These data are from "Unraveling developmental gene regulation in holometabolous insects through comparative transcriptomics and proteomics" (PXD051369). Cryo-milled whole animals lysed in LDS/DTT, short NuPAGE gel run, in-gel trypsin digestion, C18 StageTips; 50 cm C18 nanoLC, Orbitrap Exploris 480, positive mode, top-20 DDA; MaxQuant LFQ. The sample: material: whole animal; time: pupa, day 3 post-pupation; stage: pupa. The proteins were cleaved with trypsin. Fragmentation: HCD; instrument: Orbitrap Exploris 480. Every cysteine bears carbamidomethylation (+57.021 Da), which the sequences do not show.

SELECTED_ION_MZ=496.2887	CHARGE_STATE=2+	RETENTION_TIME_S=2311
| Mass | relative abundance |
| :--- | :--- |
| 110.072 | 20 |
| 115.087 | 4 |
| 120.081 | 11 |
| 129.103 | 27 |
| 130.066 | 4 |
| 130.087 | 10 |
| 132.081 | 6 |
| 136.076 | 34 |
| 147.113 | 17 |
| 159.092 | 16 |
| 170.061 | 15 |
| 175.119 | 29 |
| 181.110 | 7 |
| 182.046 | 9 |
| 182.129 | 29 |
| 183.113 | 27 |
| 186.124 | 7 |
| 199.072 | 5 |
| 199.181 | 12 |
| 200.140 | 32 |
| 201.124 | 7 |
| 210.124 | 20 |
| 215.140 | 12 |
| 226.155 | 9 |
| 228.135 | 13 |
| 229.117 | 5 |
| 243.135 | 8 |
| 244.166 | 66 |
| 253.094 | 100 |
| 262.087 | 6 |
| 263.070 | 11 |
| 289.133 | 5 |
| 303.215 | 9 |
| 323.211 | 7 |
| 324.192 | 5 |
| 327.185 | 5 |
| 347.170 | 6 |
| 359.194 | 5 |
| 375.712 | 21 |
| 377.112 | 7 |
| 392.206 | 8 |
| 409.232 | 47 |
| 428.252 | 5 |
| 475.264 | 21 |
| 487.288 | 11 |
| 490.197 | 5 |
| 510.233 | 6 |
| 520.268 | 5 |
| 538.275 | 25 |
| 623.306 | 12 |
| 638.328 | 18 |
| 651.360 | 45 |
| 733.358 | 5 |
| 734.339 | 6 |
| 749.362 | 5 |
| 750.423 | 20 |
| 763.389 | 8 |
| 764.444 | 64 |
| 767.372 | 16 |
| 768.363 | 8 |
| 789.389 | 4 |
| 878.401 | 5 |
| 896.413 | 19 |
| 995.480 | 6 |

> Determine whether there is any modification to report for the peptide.
No, there is none to report.

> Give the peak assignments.
110.072 Imm-H, 175.119 y1+, 200.140 a2+, 210.124 b2-H2O+, 228.135 b2+, 323.211 b3-H2O+, 324.192 b3-NH3+, 392.206 y3-NH3+, 409.232 y3+, 487.288 precursor-H2O++, 520.268 y4-H2O+, 538.275 y4+, 651.360 y5+, 764.444 y6+

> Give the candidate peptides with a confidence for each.
* QVIIEPHR	confident, 99%
Probably co-isolated: LDM(+15.99)NVEEYGDRK/3 at m/z 495.56, with 147.113 y1+, 229.117 b2+, 303.215 y2+, 475.264 y4+, 490.197 b4+, 638.328 y5+, 767.372 y6+, 896.413 y7+, 995.480 y8+